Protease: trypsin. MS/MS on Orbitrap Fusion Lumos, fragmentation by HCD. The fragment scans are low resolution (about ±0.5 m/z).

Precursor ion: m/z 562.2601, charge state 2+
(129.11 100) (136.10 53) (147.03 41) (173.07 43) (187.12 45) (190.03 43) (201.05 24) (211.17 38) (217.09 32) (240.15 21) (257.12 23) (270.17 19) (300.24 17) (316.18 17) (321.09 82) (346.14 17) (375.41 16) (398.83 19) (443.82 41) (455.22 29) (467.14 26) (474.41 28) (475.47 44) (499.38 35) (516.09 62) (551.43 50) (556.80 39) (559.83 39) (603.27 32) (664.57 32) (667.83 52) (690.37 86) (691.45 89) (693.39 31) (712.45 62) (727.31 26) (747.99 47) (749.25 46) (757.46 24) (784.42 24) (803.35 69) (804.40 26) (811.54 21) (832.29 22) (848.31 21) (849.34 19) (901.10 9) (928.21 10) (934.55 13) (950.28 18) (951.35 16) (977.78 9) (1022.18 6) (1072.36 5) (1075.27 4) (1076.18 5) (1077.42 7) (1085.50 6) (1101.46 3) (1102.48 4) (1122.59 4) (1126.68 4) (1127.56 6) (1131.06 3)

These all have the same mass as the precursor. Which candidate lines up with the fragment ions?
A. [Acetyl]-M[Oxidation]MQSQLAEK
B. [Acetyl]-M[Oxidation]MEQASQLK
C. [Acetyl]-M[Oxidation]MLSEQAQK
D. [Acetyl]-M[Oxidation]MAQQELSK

Candidate C: [Acetyl]-M[Oxidation]MLSEQAQK. Count the b and y ions that match: 8 for A, 7 for B, 11 for C and 6 for D.

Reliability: 90%
Other contenders: [Acetyl]-MM[Oxidation]LSEQAQK | 5%
Peak assignments (top candidate): y1-18 at 129.11; y6 at 690.37; b2 at 321.09; y7 at 803.35; b1 at 190.03; y1 at 147.03; y5 at 603.27; y4 at 474.41; y7 13C at 804.40; y2-18 at 257.12; b7-17 at 832.29; b7 at 849.34; y3 at 346.14; y8 at 934.55